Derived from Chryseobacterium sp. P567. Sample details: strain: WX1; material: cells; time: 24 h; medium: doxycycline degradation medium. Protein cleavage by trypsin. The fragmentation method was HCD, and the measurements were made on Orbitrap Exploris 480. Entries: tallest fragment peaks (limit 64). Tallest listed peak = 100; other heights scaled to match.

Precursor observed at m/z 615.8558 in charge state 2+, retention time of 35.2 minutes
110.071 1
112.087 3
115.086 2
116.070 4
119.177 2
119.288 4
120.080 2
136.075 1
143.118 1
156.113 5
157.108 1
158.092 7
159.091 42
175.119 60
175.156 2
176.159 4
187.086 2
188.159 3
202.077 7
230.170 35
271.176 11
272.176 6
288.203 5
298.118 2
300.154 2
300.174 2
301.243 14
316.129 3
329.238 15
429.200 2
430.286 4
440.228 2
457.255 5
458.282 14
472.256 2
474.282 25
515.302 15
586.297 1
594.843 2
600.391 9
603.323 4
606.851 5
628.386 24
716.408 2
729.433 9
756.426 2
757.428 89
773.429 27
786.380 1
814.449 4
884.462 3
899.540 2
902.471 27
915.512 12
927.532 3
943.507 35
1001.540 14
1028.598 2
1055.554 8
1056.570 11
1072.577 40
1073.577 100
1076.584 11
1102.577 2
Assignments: 175.12 y1 +R, 288.20 y2 +I, 474.28 y3 +W, 603.32 y4 +E, 716.41 y5 +I, 773.43 y6 +G, 902.47 y7 +E, 329.24 b1 +(tmt)-V, 458.28 b2 +E, 515.30 b3 +G, 628.39 b4 +I, 757.43 b5 +E, 943.51 b6 +W, 157.11 y1-H2O, 158.09 y1-NH3, 271.18 y2-NH3, 457.26 y3-NH3, 586.30 y4-NH3, 884.46 y7-H2O, 301.24 a1, 430.29 a2, 600.39 a4, 729.43 a5, 915.51 a6, 606.85 p-H2O++, 298.12 int. EW-H2O, 300.15 int. EGI, 316.13 int. EW, 429.20 int. EGIE, 112.09 R-NH3 immonium, 159.09 W immonium, 230.17 intact tag
Candidate sequences:
1. (tmt)-VEGIEWIR	very high
Modified residues: a TMT 6/10/11-plex tag on the N-terminus
Chemical formula: C54[13C]4H92N13[15N]O15
Matched intensity: 67%
Backbone bonds with an ion: 7 of 7
Observed mass: 1229.697 Da
Order taken from the database: none